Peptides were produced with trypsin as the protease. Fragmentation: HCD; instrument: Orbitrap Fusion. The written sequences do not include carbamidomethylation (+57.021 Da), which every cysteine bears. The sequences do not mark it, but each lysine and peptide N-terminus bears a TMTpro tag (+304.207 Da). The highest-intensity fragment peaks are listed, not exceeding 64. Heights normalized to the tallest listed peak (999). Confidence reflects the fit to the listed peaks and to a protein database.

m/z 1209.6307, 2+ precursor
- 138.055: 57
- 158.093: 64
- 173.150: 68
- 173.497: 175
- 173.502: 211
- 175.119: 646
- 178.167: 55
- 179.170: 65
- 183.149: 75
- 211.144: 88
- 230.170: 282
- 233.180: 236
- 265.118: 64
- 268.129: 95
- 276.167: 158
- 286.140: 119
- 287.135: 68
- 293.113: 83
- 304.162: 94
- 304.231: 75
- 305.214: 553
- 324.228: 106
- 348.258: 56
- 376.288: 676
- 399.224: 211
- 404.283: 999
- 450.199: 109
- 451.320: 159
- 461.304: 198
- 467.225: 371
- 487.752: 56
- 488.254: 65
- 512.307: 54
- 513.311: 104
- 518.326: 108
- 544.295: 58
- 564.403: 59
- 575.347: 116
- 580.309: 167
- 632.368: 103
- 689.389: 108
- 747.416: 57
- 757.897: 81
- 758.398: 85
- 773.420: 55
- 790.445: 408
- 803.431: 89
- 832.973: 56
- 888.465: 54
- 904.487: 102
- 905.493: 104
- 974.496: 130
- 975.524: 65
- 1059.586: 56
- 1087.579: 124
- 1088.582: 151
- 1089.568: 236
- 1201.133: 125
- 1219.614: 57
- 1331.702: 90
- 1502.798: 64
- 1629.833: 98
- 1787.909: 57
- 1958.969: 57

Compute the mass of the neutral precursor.
Evaluating 2 × (m/z − 1.00728) gives 2417.247 Da.

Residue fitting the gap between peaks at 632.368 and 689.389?
A difference of 57.021 is observed; it matches glycine (G), residue mass 57.021.

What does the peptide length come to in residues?
23 amino acid residues.

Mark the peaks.
| m/z | ion |
|---|---|
| 175.119 | y1 |
| 304.162 | y2 |
| 467.225 | y3 |
| 580.309 | y4 |
| 790.445 | y6 |
| 904.487 | y7 |
| 975.524 | y8 |
| 1089.568 | y9 |
| 1331.702 | y11 |
| 404.283 | b1 |
| 461.304 | b2 |
| 518.326 | b3 |
| 575.347 | b4 |
| 632.368 | b5 |
| 689.389 | b6 |
| 803.431 | b8 |
| 974.496 | b11 |
| 1087.579 | b12 |
| 158.093 | y1-NH3 |
| 287.135 | y2-NH3 |
| 450.199 | y3-NH3 |
| 773.420 | y6-NH3 |
| 376.288 | a1 |
| 1059.586 | a12 |
| 1201.133 | parent-NH3^2 |
| 183.149 | int. PL-CO |
| 211.144 | int. PL |
| 265.118 | int. YE-CO |
| 293.113 | int. YE |
| 324.228 | int. PLI |
| 305.214 | intact tag |
| 905.493 | y7 M+1 |
| 1088.582 | b12 M+1 |

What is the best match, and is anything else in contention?
VGGGGGGGGGGLLENANPLIYER
ID confidence: 90%
Lower-ranked matches: none in contention

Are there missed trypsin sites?
Missed sites: 0.

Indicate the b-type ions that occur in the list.
b1, b2, b3, b4, b5, b6, b8, b11 and b12.

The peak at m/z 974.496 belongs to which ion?
Peak m/z 974.496 -> b11: the first 11 residues (VGGGGGGGGGG), charge 1+.